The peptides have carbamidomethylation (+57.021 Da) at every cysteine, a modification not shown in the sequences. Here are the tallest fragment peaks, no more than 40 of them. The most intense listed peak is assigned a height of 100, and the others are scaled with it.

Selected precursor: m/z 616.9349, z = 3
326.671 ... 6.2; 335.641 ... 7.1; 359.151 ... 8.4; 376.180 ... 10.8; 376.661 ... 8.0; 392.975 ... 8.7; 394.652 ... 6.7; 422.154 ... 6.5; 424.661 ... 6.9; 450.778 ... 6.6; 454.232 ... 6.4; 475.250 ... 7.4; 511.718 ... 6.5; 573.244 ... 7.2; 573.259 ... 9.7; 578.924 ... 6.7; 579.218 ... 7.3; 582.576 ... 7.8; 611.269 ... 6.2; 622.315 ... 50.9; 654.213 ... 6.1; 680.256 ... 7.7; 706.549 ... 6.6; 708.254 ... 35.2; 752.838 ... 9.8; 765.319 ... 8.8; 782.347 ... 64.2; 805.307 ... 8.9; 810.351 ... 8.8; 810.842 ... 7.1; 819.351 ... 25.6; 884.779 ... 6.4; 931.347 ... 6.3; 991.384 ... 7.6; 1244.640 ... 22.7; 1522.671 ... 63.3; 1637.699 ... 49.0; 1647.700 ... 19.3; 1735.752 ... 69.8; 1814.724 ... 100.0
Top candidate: NPDGDREPWCFVNDK
Chance of being right: 0.90
PTMs: only the fixed ones; Elemental formula: C79H113N23O27S; Monoisotopic mass: 1847.7897 Da; Error: -3.7 ppm; Matched intensity: 44%; Cleavages seen: 7 of 14; Protein match: Neurotrypsin (LOC113073776, A0A6P6N1V8); Neutral mass: 1847.783 Da
Fragment assignments: 359.151 (y3-NH3), 376.180 (y3), 475.250 (y4), 578.924 (y14+++), 622.315 (y5), 752.838 (y12-H2O++), 765.319 (y6-NH3), 782.347 (y6), 810.351 (y13-H2O++), 810.842 (y13-NH3++), 819.351 (y13++), 1522.671 (y12), 1637.699 (y13)

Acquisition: Enzymatic digestion was performed using trypsin. The measurements were made on timsTOF Pro.